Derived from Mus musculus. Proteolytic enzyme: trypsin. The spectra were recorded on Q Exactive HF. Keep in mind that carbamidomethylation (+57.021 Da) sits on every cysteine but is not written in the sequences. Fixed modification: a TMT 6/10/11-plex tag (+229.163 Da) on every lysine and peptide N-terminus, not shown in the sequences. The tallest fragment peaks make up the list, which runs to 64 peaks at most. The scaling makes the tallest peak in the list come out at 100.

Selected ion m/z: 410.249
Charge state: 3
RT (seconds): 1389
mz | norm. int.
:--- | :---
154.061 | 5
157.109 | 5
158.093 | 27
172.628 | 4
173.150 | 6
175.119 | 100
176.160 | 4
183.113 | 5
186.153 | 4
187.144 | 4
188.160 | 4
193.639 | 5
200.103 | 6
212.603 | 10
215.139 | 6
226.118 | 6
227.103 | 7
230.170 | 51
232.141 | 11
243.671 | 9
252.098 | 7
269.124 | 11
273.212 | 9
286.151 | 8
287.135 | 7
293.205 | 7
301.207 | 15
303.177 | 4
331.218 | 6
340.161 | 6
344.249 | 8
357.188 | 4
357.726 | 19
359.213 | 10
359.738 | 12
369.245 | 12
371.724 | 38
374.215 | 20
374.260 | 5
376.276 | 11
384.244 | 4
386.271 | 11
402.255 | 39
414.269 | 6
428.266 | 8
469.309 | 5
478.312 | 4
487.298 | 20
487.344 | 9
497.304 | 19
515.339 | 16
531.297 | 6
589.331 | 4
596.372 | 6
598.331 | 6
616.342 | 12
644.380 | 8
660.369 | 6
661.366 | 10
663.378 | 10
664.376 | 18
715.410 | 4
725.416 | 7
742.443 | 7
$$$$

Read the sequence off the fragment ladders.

The 3+ precursor ion, m/z 410.249, has neutral mass 1227.725 Da.

y ladder, read from the C-terminal end, beginning with water plus a proton (19.018):
y1 175.119: +156.101 = R
y2 303.177: +128.058 = Q
y3 374.215: +71.038 = A
y4 487.298: +113.083 = L/I
y5 616.342: +129.044 = E
y6 715.410: +99.068 = V
MH+ exceeds the last y ion by 513.32, corresponding to a gap that fits Q + R, after taking off the terminal +229.16 (order open)

From a start of one proton (1.007), the b ions read from the N-terminal end:
b1 386.271: +385.264 = R with the terminal +229.16
b? 742.443: +356.172 = a gap, not read here

Across the two ladders, b 386.271 to the complement of y 715.410: 128.06 = Q

The assignment is RQVEIAQR, and calculation gives its mass as 1227.725 Da. The ladders do not distinguish L from I.

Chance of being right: 99%
What each peak is: y1 175.119, tag ion 230.170, b4^2 371.724, y1-17 158.093, y4 487.298, y3 374.215, b2-17 497.304, y5 616.342, b1 386.271, y2-17 286.151, b5^2 428.266, b4 742.443, b4-17 725.416, b3-17 596.372, int AQ 200.103, y5-18 598.331, y1-18 157.109, b1^2 193.639, y2 303.177, y6 715.410, y3-17 357.188